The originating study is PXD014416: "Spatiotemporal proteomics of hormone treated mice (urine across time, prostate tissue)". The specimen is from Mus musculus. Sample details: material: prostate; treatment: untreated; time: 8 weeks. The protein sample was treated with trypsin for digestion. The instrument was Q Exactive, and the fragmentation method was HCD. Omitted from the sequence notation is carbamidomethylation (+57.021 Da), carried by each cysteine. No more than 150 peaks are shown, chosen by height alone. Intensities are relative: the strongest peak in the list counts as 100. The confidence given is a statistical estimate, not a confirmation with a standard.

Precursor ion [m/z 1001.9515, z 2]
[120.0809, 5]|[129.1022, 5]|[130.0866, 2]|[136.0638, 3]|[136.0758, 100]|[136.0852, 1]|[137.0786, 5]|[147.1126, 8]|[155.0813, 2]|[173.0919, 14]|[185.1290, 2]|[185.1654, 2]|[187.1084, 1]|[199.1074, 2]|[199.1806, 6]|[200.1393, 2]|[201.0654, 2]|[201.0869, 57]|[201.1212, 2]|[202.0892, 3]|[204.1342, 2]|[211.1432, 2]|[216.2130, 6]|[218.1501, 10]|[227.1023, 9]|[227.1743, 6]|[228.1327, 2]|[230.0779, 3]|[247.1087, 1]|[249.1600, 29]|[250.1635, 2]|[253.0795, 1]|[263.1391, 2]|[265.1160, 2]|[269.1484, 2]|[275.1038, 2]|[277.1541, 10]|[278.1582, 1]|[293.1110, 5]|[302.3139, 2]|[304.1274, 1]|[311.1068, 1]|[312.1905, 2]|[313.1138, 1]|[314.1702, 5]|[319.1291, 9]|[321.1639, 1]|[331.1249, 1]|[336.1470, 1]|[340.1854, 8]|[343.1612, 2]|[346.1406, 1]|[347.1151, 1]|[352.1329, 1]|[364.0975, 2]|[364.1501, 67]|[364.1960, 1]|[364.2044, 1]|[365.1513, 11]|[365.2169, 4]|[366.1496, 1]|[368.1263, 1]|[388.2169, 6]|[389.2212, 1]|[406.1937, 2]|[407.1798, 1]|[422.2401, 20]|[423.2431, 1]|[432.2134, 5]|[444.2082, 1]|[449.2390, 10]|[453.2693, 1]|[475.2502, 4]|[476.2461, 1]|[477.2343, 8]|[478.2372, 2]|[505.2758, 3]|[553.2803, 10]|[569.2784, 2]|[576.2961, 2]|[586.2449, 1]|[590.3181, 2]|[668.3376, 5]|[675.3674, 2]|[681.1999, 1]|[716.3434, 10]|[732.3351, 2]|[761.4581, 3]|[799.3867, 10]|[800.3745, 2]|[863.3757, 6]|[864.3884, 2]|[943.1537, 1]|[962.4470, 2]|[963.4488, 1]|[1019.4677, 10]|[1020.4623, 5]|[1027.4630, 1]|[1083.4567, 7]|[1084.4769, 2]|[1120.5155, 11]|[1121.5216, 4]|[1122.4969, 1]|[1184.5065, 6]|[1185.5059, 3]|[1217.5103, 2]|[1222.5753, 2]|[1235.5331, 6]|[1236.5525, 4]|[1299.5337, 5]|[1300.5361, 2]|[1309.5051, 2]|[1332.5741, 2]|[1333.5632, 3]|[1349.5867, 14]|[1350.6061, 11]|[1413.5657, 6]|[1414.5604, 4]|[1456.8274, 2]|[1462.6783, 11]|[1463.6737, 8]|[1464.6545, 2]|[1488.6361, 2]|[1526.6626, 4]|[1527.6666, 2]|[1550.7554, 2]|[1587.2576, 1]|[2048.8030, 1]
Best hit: AEYILNDTGYM(ox)YMGFAK
Confidence: 0.95
Molecular formula: C91H131N19O28S2; Calculated mass: 2001.8852 Da; Protein: Protein-glutamine gamma-glutamyltransferase 4 (Tgm4, Q8BZH1); Species: Mus musculus; Observed mass: 2001.888 Da
Labelled peaks: y1 (147.1126); y2 (218.1501); y3 (365.2169); y4 (422.2401); y5 (553.2803); y6 (716.3434); y7 (863.3757); y9 (1083.4567); y10 (1184.5065); y11 (1299.5337); y13 (1526.6626); b2 (201.0869); b3 (364.1501); b4 (477.2343); b5 (590.3181); y1-H2O (129.1022); y1-NH3 (130.0866); y2-H2O (200.1393); y2-NH3 (201.1212); y8-CH4SO (962.4470); y9-CH4SO (1019.4677); y10-CH4SO (1120.5155); y11-CH4SO (1235.5331); y12-CH4SO (1349.5867); b3-H2O (346.1406); a2 (173.0919); a4 (449.2390); internal-IL-CO (199.1806); internal-IL (227.1743); internal-LN (228.1327); internal-ND (230.0779); internal-YI-CO (249.1600); internal-EY-CO (265.1160); internal-EY-H2O (275.1038); internal-YI (277.1541); internal-EY (293.1110); internal-YM(ox) (311.1068); internal-NDT-H2O (313.1138); internal-NDT (331.1249); internal-LND (343.1612); internal-YMG (352.1329); internal-GYM(ox) (368.1263); internal-EYI (406.1937); internal-LNDT (444.2082); imm F (120.0809); imm Y (136.0758); imm Y iso1 (137.0786); b2 iso1 (202.0892); internal-YI-CO iso1 (250.1635); internal-YI iso1 (278.1582); b3 iso1 (365.1513); y4 iso1 (423.2431); b4 iso1 (478.2372); y8-CH4SO iso1 (963.4488); y9-CH4SO iso1 (1020.4623); y10-CH4SO iso1 (1121.5216); y10 iso1 (1185.5059); y11 iso1 (1300.5361); y13 iso1 (1527.6666)
Likely also present: IPEISIQDMTAQVTSPSGK (2+), giving y2 (204.1342); b2 (211.1432); b3 (340.1854); y4 (388.2169); b4 (453.2693); y5 (475.2502); y6 (576.2961); y7 (675.3674)